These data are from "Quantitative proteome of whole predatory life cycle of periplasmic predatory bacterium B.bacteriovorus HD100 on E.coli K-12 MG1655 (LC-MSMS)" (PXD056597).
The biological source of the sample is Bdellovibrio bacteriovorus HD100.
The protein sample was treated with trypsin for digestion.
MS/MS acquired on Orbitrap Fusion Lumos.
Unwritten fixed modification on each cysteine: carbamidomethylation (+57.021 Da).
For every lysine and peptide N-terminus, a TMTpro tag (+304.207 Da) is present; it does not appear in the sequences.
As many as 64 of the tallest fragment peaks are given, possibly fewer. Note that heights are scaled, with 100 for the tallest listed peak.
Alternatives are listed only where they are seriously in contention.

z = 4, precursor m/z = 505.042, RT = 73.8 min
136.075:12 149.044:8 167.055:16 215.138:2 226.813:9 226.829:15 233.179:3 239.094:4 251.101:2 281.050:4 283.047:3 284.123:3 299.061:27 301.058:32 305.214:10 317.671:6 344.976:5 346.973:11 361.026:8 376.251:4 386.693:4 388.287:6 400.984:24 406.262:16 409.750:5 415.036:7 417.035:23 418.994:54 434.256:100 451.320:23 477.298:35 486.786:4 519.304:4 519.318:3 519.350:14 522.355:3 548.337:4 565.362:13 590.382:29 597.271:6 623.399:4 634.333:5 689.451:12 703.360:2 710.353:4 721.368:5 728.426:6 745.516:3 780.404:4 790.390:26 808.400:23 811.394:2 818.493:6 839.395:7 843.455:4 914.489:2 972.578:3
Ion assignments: 590.382 b3, 451.320 y1, 406.262 b1, 519.350 b2, 565.362 y2, 689.451 b4, 136.075 imm Y, 305.214 whole tag, 818.493 b5, 728.426 y3, 548.337 y2-NH3, 843.455 y4, 914.489 y5
Rank 1: TIAVEATLADYNK (prob. 0.99)
Modifications: only the fixed ones | Chemical formula: C78[13C]14H151N17[15N]4O28 | Theoretical neutral mass: 2016.1389 Da | Cleavages seen: 10 of 12 | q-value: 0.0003